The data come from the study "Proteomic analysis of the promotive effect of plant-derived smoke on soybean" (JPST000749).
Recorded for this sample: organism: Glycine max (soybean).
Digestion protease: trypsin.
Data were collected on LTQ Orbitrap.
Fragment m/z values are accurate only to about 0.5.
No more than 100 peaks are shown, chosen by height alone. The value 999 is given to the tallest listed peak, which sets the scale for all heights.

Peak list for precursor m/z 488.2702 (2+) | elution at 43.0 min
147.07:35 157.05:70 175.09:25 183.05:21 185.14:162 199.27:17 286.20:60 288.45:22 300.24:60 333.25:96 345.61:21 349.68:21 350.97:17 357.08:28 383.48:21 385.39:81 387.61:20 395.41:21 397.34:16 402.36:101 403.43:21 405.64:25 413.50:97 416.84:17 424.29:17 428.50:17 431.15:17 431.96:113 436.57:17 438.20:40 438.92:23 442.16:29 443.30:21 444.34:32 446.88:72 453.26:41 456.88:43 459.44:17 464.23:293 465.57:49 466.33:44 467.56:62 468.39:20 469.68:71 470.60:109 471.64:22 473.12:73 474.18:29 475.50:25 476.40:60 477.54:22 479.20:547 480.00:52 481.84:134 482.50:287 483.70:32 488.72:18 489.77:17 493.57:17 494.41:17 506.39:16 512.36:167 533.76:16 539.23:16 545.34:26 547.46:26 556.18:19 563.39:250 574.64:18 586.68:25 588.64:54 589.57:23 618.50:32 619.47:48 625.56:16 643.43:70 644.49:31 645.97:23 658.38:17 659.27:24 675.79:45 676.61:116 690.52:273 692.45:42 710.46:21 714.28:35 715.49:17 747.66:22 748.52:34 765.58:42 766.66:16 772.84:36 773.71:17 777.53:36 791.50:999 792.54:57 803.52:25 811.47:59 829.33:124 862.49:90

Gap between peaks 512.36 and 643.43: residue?
A gap of 131.07 fits methionine (M), residue mass 131.04.

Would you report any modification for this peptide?
No reportable modification.

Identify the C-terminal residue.
Lysine, written K.

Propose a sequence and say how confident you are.
1. LADLVMWK [99%]

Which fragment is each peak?
791.50 -> y6; 479.20 -> precursor-H2O^2+; 464.23 -> y3; 563.39 -> y4; 512.36 -> b5; 185.14 -> b2; 676.61 -> y5; 431.96 -> y7^2+; 333.25 -> y2; 862.49 -> y7; 643.43 -> b6; 300.24 -> b3; 811.47 -> b7-H2O; 792.54 -> y6 isotope; 147.07 -> y1; 644.49 -> b6 isotope

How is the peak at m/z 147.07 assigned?
Assignment for m/z 147.07: y1, i.e. the last residue (K), charge 1+.

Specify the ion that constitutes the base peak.
m/z 791.50 = y6; the last 6 residues (DLVMWK), charge 1+.

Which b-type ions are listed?
b2, b3, b5 and b6.

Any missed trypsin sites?
None.